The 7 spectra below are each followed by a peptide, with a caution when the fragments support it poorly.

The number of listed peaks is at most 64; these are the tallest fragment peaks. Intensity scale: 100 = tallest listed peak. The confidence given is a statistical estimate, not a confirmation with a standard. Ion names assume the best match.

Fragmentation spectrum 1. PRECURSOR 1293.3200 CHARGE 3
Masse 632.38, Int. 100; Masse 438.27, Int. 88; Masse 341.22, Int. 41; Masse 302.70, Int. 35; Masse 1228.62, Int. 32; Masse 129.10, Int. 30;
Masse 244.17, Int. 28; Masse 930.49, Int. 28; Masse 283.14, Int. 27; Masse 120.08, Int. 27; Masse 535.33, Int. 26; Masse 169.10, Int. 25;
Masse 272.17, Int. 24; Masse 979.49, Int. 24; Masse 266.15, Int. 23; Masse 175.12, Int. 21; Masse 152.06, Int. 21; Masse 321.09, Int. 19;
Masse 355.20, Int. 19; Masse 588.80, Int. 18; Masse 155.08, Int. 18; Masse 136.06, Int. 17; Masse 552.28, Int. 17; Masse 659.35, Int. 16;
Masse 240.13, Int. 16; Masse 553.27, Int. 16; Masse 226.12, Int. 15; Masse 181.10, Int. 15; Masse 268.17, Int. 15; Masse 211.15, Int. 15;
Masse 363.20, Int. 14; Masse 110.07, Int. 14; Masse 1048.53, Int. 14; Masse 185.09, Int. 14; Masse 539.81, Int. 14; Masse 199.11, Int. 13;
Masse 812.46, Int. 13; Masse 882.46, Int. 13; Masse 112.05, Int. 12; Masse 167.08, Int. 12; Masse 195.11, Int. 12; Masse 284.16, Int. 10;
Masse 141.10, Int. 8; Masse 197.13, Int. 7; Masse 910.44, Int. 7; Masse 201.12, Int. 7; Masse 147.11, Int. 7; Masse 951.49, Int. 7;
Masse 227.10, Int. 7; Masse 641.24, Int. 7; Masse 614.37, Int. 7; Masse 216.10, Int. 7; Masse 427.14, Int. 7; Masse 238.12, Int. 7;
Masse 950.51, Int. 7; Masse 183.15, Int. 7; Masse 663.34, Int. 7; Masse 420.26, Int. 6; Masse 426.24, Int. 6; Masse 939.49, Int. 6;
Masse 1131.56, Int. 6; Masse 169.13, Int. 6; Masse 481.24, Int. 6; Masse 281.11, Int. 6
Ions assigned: 147.11 y_1; 244.17 y_2; 341.22 y_3; 438.27 y_4; 535.33 y_5; 268.17 y_5++; 632.38 y_6; 910.44 y_8; 979.49 y_19++; 216.10 b_2; 129.10 y_1-H2O; 420.26 y_4-H2O; 812.46 y_8-H3PO4; 930.49 y_19-H3PO4++; 481.24 b_5-H2O; 552.28 b_6-H2O; 950.51 b_10-H2O; 951.49 b_10-NH3; 1048.53 b_11-NH3; 141.10 int. AP-CO; 155.08 int. PG; 167.08 int. PS-H2O; 169.10 int. AP; 181.10 int. TP-H2O; 183.15 int. PL-CO; 185.09 int. PS; 195.11 int. PP; 199.11 int. TP; 211.15 int. PL; 226.12 int. QP; 266.15 int. PPA; 283.14 int. PGQ; 284.16 int. PSV; 355.20 int. PSVA; 363.20 int. PPPA; 426.24 int. PGIAS; 120.08 imm F
Possible peptides:
1. NTPSVAPLTSPFPGQPGIASPPPAGPFQQGAPT(+79.97)PPPPPK at M+1, about even
Measured neutral mass: 3876.938 Da (M+1 peak)

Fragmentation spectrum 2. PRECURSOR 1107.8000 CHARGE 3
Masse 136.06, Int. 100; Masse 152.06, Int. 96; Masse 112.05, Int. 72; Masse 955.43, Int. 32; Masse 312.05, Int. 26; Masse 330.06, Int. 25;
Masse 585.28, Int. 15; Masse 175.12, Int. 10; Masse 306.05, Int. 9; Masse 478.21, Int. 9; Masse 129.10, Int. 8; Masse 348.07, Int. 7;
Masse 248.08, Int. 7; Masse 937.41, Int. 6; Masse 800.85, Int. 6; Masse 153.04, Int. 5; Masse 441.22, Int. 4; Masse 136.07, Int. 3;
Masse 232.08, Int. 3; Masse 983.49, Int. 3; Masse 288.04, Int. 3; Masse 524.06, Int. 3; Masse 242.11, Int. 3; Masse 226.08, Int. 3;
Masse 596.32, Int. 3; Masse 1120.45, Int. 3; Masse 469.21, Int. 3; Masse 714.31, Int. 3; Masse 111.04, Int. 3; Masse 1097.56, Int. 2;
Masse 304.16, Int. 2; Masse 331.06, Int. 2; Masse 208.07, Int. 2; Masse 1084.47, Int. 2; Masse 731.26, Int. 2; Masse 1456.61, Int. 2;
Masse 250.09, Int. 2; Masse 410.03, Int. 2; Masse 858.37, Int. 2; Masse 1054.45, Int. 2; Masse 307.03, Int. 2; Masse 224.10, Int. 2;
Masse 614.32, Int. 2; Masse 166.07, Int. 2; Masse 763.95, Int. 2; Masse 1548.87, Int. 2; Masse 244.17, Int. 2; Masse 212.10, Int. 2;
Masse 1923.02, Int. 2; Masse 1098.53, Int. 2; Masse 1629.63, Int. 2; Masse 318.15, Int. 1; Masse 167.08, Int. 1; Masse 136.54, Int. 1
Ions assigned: 175.12 y_1; 304.16 y_2; 441.22 y_3; 585.28 y_5; 714.31 y_6; 858.37 y_8; 955.43 y_9; 478.21 y_9++; 1084.47 y_10; 1456.61 y_15; 1120.45 y_26++; 614.32 b_8; 212.10 y_3-H2O++; 937.41 y_9-H2O; 469.21 y_9-H2O++; 1054.45 y_24-H2O++; 596.32 b_8-H2O; 983.49 b_13-H3PO4; 224.10 int. PGS-H2O; 242.11 int. PGS
Possible peptides:
1. KAGGGGSVS(+79.97)GSGVGGPGSAAGGGDGGGSNEPGSEGSHER at M+1, less likely
2. KAGGGGSVSGS(+79.97)GVGGPGSAAGGGDGGGSNEPGSEGSHER at M+1, less likely
3. KAGGGGSVSGSGVGGPGS(+79.97)AAGGGDGGGSNEPGSEGSHER at M+1, less likely
4. KAGGGGS(+79.97)VSGSGVGGPGSAAGGGDGGGSNEPGSEGSHER at M+1, less likely
Positional isomers that this scan does not fully resolve.
Protein's organism: Neurospora crassa; Measured neutral mass: 3320.378 Da (M+1 peak)

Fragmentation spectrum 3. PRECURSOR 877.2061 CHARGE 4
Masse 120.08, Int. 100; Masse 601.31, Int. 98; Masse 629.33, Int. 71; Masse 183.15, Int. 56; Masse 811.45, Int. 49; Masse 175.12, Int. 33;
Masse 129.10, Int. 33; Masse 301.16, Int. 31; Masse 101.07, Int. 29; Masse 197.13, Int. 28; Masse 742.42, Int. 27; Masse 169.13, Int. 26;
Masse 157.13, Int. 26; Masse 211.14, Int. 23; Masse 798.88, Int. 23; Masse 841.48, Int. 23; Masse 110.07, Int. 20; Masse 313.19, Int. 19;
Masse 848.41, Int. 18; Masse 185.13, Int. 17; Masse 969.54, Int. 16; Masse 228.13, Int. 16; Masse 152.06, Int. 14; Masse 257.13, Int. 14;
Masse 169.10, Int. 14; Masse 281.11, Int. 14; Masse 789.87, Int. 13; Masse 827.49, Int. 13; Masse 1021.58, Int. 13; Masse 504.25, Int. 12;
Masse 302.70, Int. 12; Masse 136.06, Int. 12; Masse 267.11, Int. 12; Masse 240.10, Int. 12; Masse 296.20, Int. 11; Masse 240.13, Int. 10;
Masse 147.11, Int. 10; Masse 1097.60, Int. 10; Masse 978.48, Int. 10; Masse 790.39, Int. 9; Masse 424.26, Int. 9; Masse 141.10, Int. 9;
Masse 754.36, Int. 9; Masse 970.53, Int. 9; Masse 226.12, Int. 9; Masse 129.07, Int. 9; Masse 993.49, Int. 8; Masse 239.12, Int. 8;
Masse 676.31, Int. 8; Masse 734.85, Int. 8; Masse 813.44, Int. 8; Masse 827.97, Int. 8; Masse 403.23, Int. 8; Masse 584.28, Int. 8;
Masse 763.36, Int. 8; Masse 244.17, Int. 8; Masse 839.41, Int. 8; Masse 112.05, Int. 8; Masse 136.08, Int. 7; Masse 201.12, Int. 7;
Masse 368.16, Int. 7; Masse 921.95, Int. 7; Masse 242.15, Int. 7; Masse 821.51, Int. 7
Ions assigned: 175.12 y_1; 403.23 y_3; 629.33 y_5; 742.42 y_6; 841.48 y_7; 969.54 y_8; 1097.60 y_9; 267.11 b_2; 734.85 b_13++; 763.36 b_14++; 798.88 b_15++; 848.41 b_16++; 921.95 b_17++; 978.48 b_9-H3PO4; 676.31 b_12-H2O++; 754.36 b_14-H2O++; 789.87 b_15-H2O++; 839.41 b_16-H2O++; 239.12 a_2; 228.13 int. VGA; 240.13 int. AAP; 296.20 int. PVV; 424.26 int. PVVQ; 101.07 imm Q; 110.07 imm H; 120.08 imm F
Possible peptides:
1. EHS(+79.97)LSQARSPPVVGAVFAAPVVQQQVIPEVER at M+1, about even
2. EHSLSQARS(+79.97)PPVVGAVFAAPVVQQQVIPEVER at M+1, less likely
3. EHSLS(+79.97)QARSPPVVGAVFAAPVVQQQVIPEVER at M+1, less likely
Positional isomers that this scan does not fully resolve.
Protein's organism: Neurospora crassa; Measured neutral mass: 3504.795 Da (M+1 peak)

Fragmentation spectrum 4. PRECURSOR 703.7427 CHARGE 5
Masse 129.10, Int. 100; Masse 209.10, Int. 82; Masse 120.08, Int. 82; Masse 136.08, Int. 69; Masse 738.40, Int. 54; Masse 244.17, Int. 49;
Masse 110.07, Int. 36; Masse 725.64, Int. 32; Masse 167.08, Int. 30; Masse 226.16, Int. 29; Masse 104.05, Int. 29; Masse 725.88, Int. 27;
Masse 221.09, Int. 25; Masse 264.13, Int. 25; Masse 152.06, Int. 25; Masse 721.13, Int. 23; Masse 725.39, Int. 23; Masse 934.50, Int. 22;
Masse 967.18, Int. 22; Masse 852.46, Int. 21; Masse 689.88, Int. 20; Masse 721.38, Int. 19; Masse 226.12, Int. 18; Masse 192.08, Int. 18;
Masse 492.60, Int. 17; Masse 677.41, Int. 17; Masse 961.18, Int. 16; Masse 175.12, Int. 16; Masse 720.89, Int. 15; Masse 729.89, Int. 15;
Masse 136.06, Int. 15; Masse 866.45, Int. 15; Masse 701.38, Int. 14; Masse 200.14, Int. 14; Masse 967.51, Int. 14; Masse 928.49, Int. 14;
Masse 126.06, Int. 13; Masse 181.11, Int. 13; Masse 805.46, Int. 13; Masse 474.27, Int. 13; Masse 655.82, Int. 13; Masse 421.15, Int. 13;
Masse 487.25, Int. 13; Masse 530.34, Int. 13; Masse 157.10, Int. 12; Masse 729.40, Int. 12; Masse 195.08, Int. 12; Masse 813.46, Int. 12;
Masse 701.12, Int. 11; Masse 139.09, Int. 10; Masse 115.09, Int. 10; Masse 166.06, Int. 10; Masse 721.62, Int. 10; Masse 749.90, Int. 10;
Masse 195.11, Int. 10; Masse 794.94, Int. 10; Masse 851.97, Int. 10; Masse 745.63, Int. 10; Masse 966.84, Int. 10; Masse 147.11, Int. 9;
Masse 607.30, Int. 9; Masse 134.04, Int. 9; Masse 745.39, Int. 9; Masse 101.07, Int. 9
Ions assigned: 175.12 y_1; 474.27 y_4; 852.46 y_8; 689.88 y_13++; 738.40 y_14++; 492.60 y_14+++; 794.94 y_15++; 851.97 y_16++; 934.50 y_27+++; 966.84 y_28+++; 221.09 b_2; 729.40 y_14-H2O++; 729.89 y_14-NH3++; 421.15 b_4-H3PO4; 104.05 imm M; 110.07 imm H; 136.08 imm Y
Possible peptides:
1. YGMS(+79.97)PPPSATGSRPAHHNLPPVSSRPPPSPTTR at M+1, more likely than not
2. YGMSPPPS(+79.97)ATGSRPAHHNLPPVSSRPPPSPTTR at M+1, less likely
3. YGMSPPPSATGS(+79.97)RPAHHNLPPVSSRPPPSPTTR at M+1, less likely
Positional isomers that this scan does not fully resolve.
Protein's organism: Neurospora crassa; Measured neutral mass: 3513.677 Da (M+1 peak)

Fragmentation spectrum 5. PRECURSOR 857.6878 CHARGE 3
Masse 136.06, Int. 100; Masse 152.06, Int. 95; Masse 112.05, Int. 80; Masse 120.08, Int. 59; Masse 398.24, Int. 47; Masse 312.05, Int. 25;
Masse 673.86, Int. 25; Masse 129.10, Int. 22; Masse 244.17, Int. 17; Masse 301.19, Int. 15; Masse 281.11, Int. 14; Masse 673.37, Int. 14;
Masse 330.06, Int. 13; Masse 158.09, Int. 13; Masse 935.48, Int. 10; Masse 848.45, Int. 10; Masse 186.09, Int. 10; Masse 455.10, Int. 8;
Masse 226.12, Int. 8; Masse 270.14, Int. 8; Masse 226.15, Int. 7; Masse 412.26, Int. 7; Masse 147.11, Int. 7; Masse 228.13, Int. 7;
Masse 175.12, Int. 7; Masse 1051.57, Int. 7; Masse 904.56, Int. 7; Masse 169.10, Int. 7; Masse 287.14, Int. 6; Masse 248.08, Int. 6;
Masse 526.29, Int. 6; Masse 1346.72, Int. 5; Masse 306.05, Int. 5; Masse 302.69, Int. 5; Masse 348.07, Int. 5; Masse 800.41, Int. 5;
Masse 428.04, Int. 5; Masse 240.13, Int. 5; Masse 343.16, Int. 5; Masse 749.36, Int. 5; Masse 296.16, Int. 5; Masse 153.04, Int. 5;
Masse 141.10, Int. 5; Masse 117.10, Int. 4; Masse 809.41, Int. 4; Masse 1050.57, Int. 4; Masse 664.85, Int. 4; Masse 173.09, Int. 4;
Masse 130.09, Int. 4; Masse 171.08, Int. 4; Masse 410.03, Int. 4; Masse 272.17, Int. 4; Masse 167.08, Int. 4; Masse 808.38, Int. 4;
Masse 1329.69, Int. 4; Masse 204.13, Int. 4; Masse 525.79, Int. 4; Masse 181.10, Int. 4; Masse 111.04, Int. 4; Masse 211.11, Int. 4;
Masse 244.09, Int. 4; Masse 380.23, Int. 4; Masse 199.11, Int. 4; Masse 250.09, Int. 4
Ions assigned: 147.11 y_1; 204.13 y_2; 301.19 y_3; 398.24 y_4; 228.13 b_2; 343.16 b_3; 129.10 y_1-H2O; 130.09 y_1-NH3; 380.23 y_4-H2O; 211.11 b_2-NH3
Possible peptides:
1. VQDAEATETVSDADDTDS(+79.97)GNAPPGK at M+1, about even
2. VQDAEATETVSDADDT(+79.97)DSGNAPPGK at M+1, less likely
Positional isomers that this scan does not fully resolve.
Measured neutral mass: 2570.042 Da (M+1 peak)

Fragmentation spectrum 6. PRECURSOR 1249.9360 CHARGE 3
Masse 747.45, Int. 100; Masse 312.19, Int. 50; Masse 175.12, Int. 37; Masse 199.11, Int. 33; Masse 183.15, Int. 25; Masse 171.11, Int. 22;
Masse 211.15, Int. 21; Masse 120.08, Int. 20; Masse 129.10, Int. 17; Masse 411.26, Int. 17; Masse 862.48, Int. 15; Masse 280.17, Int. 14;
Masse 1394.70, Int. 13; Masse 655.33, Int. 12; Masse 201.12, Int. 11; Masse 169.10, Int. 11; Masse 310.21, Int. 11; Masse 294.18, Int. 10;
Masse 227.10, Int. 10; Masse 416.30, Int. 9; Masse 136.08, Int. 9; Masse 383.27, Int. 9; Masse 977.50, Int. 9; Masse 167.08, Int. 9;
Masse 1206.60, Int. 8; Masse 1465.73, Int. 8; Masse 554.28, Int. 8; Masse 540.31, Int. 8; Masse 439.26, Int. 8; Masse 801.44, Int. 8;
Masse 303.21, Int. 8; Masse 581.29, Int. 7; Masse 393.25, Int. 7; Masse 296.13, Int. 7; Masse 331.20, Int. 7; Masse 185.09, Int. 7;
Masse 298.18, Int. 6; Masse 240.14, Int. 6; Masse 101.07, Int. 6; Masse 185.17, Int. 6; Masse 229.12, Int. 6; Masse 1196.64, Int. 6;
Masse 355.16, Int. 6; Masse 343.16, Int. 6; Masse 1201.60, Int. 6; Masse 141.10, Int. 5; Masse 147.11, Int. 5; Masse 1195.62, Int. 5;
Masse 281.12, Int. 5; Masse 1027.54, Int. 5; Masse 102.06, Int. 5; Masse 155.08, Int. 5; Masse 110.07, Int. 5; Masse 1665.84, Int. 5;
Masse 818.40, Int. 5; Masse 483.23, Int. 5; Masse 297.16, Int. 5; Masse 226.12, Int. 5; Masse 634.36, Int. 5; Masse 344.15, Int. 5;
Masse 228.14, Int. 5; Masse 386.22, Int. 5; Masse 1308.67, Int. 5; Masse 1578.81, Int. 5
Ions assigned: 175.12 y_1; 303.21 y_2; 416.30 y_3; 747.45 y_6; 862.48 y_7; 977.50 y_8; 1206.60 y_10; 1394.70 y_12; 1465.73 y_13; 1578.81 y_14; 1665.84 y_15; 199.11 b_2; 312.19 b_3; 411.26 b_4; 540.31 b_5; 655.33 b_6; 818.40 b_7; 294.18 b_3-H2O; 393.25 b_4-H2O; 171.11 a_2; 383.27 a_4; 141.10 int. PA-CO; 169.10 int. PA; 183.15 int. PI-CO; 201.12 int. LS; 211.15 int. PI; 280.17 int. PLS-H2O; 298.18 int. PLS; 310.21 int. PIV; 343.16 int. IND; 439.26 int. PIVE; 554.28 int. PIVED; 101.07 imm Q; 102.06 imm E; 136.08 imm Y
Possible peptides:
1. TPIVEDYSAGNINDITS(+79.97)PLSLASTTQDDPAYLKR at M+2, more likely than not
2. TPIVEDYSAGNINDIT(+79.97)SPLSLASTTQDDPAYLKR at M+2, less likely
3. TPIVEDYS(+79.97)AGNINDITSPLSLASTTQDDPAYLKR at M+2, less likely
Positional isomers that this scan does not fully resolve.
Protein's organism: Neurospora crassa; Measured neutral mass: 3746.786 Da (M+2 peak)

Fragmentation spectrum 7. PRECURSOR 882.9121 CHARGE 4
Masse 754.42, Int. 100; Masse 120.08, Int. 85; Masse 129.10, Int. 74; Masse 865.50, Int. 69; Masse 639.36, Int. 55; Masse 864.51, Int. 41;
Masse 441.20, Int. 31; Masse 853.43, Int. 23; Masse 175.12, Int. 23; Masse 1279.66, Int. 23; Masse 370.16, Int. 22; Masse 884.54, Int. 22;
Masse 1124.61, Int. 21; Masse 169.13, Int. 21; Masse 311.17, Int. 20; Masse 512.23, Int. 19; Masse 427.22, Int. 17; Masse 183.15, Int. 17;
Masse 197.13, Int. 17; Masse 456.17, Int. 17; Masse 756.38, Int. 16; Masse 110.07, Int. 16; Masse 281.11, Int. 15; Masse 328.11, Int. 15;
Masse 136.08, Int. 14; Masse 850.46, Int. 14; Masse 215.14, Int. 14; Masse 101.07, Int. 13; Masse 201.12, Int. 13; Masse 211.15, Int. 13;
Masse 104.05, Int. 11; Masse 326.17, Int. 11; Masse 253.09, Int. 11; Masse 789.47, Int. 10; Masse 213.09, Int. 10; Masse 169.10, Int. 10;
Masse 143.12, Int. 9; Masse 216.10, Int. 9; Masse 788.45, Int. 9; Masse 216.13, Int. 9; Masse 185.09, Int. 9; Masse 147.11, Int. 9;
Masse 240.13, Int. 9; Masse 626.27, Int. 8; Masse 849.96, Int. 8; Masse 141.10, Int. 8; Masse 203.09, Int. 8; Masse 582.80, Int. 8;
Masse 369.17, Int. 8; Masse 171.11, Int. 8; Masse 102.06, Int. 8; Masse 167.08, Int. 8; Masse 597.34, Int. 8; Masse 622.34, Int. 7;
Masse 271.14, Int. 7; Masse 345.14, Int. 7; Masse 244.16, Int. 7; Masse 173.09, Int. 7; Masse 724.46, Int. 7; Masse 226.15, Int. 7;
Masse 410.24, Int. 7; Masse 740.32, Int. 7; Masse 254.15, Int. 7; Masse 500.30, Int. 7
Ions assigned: -
Possible peptides: no reliable match
Measured neutral mass: 3527.619 Da

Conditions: Sample: Neurospora crassa. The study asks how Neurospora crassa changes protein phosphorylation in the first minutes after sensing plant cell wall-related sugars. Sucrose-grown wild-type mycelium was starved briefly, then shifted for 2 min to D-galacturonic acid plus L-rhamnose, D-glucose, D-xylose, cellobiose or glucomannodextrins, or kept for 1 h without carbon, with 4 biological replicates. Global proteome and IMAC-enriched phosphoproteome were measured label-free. Enzymatic digestion was performed using trypsin. Instrument | Q Exactive.